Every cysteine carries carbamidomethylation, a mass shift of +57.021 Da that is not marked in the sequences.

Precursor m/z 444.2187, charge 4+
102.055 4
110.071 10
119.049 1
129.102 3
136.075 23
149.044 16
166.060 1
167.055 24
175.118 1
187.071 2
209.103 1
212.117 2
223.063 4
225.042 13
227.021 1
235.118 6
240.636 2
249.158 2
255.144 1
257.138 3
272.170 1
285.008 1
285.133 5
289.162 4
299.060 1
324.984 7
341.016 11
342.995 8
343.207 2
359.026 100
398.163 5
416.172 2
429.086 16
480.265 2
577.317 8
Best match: HFMYGEGVYIPHAPR (99%)
Error: -0.0 ppm
Cleavages seen: 7 of 14
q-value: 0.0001
Species: Brugia malayi
Stretches of unproven order: H1-F2, Y4-I10
Fragment matches: immonium E (102.055), immonium H (110.071), immonium Y (136.075), y1 (175.118), y4^2 (240.636), y2-17 (255.144), a2 (257.138), y2 (272.170), b2 (285.133), y5^2 (289.162), y3 (343.207), b3-18 (398.163), b3 (416.172), y4 (480.265), y5 (577.317)

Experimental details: Sample organism: Brugia malayi. Digest: trypsin. Mass spectrometer used: Q Exactive.